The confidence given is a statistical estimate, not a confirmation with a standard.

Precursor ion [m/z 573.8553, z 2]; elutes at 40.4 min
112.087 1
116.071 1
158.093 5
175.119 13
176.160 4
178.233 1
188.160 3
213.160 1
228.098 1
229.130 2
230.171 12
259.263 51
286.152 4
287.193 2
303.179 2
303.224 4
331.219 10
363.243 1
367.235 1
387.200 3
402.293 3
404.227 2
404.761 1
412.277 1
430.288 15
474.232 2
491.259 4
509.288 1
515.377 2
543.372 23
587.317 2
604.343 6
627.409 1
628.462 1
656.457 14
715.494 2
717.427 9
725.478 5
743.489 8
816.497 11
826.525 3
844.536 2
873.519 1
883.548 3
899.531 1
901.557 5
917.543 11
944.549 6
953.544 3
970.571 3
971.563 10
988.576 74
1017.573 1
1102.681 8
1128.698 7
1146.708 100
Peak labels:
175.12	y1 +R
303.18	y3 +GA
404.23	y4 +T
491.26	y5 +S
604.34	y6 +L
717.43	y7 +I
816.50	y8 +V
331.22	b1 +(tmt)-T
430.29	b2 +V
543.37	b3 +I
656.46	b4 +L
743.49	b5 +S
844.54	b6 +T
901.56	b7 +G
158.09	y1-NH3
229.13	y2-NH3
286.15	y3-NH3
387.20	y4-NH3
474.23	y5-NH3
587.32	y6-NH3
412.28	b2-H2O
725.48	b5-H2O
826.53	b6-H2O
883.55	b7-H2O
303.22	a1
402.29	a2
515.38	a3
628.46	a4
715.49	a5
1146.71	parent
112.09	Imm-R-NH3
230.17	whole tag
Sequence: (tmt)-TVILSTGAR (99%)
PTMs: a TMT 6/10/11-plex tag on the N-terminus; Molecular formula: C47[13C]4H92N13[15N]O15; Precursor mass error: -0.9 ppm; Intensity explained: 59%; Cleavages seen: 8 of 8; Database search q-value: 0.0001; Protein match: NADH dehydrogenase (ahpF, P42974); Protein positions: 309-317; Residues whose order the peaks leave open: none

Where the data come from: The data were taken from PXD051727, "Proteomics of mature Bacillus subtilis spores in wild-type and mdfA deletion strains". The biological source of the sample is Bacillus subtilis PY79. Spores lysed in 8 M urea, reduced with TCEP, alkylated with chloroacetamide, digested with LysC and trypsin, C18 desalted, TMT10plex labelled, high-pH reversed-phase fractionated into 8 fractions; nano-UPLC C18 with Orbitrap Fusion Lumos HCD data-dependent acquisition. Recorded for this sample: strain: PY79; material: mature spores; extract: high pH reversed-phase peptide fraction; fraction: 6. Protease: trypsin.